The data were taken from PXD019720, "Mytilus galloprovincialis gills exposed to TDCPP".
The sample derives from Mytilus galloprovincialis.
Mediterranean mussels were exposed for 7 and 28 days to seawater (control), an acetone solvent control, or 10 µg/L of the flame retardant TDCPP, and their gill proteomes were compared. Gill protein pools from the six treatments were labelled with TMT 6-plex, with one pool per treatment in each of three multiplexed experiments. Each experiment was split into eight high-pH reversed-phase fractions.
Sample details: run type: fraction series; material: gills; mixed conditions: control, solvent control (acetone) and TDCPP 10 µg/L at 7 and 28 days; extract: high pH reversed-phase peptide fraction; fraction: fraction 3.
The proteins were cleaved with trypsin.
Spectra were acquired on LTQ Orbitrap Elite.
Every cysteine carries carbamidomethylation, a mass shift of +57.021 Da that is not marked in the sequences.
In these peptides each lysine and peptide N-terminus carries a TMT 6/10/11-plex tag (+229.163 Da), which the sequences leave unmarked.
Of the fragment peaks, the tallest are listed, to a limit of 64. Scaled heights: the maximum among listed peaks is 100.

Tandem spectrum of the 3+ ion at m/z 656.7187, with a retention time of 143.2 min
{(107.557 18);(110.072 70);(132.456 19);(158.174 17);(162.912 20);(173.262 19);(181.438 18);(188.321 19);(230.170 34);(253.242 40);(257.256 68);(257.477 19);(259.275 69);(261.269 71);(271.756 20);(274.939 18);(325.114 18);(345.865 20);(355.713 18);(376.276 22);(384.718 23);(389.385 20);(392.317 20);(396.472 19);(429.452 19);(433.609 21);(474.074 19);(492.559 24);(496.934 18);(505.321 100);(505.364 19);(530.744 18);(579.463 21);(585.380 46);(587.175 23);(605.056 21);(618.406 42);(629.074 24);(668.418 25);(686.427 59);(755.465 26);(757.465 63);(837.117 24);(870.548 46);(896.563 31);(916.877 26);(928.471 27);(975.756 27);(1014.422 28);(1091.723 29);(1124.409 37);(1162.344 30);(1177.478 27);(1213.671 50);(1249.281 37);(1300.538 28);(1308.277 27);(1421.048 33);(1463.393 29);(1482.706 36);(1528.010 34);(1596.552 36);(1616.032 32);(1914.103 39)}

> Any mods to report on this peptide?
Modifications to report: none.

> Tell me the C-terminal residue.
K (lysine).

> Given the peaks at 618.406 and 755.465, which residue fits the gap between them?
Taking the difference yields 137.059, in agreement with histidine (H), residue mass 137.059.

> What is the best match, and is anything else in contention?
LLETAIVEDHIEK
Confidence: secure, 99%

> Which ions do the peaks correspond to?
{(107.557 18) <?>;(110.072 70) <imm(H)>;(132.456 19) <?>;(158.174 17) <?>;(162.912 20) <?>;(173.262 19) <?>;(181.438 18) <?>;(188.321 19) <?>;(230.170 34) <whole tag>;(253.242 40) <?>;(257.256 68) <?>;(257.477 19) <?>;(259.275 69) <?>;(261.269 71) <?>;(271.756 20) <?>;(274.939 18) <?>;(325.114 18) <?>;(345.865 20) <?>;(355.713 18) <?>;(376.276 22) <y1>;(384.718 23) <?>;(389.385 20) <?>;(392.317 20) <?>;(396.472 19) <?>;(429.452 19) <?>;(433.609 21) <?>;(474.074 19) <?>;(492.559 24) <?>;(496.934 18) <?>;(505.321 100) <y2>;(505.364 19) <?>;(530.744 18) <?>;(579.463 21) <?>;(585.380 46) <b3>;(587.175 23) <?>;(605.056 21) <?>;(618.406 42) <y3>;(629.074 24) <?>;(668.418 25) <b4-H2O>;(686.427 59) <b4>;(755.465 26) <y4>;(757.465 63) <b5>;(837.117 24) <?>;(870.548 46) <b6>;(896.563 31) <?>;(916.877 26) <?>;(928.471 27) <?>;(975.756 27) <?>;(1014.422 28) <?>;(1091.723 29) <?>;(1124.409 37) <?>;(1162.344 30) <?>;(1177.478 27) <?>;(1213.671 50) <b9>;(1249.281 37) <?>;(1300.538 28) <?>;(1308.277 27) <?>;(1421.048 33) <?>;(1463.393 29) <?>;(1482.706 36) <?>;(1528.010 34) <?>;(1596.552 36) <?>;(1616.032 32) <?>;(1914.103 39) <?>}

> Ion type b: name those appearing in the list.
b3, b4, b5, b6 and b9.

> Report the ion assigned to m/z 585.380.
m/z 585.380 is labelled b3, which refers to the first 3 residues (LLE), charge 1+.